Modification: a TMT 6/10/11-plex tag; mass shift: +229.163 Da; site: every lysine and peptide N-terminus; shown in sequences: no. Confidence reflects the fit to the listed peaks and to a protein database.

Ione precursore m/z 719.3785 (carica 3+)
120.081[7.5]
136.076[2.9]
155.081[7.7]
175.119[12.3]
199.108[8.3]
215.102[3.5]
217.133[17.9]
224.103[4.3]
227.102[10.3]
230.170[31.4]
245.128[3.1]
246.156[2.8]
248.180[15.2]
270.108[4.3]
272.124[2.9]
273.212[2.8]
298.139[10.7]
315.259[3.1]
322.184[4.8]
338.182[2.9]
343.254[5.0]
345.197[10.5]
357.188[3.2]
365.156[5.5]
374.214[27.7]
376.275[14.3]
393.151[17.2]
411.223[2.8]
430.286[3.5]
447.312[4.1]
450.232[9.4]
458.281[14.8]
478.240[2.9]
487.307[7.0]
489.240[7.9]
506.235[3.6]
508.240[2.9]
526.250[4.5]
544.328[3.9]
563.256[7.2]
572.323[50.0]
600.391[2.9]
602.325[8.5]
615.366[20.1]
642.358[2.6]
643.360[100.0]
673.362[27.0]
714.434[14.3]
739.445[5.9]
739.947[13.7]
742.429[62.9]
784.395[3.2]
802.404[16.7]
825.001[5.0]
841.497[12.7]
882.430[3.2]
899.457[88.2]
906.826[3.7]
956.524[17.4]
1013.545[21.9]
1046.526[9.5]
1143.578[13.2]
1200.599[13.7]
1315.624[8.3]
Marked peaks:
* 175.119 = y1
* 246.156 = y2
* 374.214 = y3
* 489.240 = y4
* 602.325 = y5
* 673.362 = y6
* 802.404 = y7
* 899.457 = y8
* 450.232 = y8 2+
* 1046.526 = y9
* 1143.578 = y10
* 1200.599 = y11
* 1315.624 = y12
* 345.197 = b1
* 458.281 = b2
* 572.323 = b3
* 643.360 = b4
* 742.429 = b5
* 841.497 = b6
* 956.524 = b7
* 1013.545 = b8
* 357.188 = y3-NH3
* 784.395 = y7-H2O
* 882.430 = y8-NH3
* 430.286 = a2
* 544.328 = a3
* 615.366 = a4
* 714.434 = a5
* 155.081 = internal-GP
* 199.108 = internal-PE-CO
* 215.102 = internal-VD
* 217.133 = internal-PF-CO
* 227.102 = internal-PE
* 245.128 = internal-PF
* 270.108 = internal-DGP
* 272.124 = internal-VDG
* 298.139 = internal-PEA
* 411.223 = internal-PEAL
* 526.250 = internal-PEALD
* 120.081 = imm F
* 230.170 = whole tag
Candidates: {"DLNAVVDGPFPEALDQAR": "99%"}
PTMs: only the fixed ones; Monoisotopic mass: 2155.1112 Da; Precursor mass error: +1.1 ppm; Explained intensity: 83%; Bond coverage: 17 of 17; Protein: LD38433p (Dmel\CG5112, Q9VBQ5); Precursor neutral mass: 2155.114 Da

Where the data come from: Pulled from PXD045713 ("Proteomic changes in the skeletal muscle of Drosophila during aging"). Organism: Drosophila melanogaster. The sample: run type: fraction series; strain: w1118; material: thorax (skeletal muscle), male; mixed conditions: age 1 week and 8 weeks; fraction: 10. Enzyme: trypsin. Fragmentation: HCD; instrument: Orbitrap Fusion.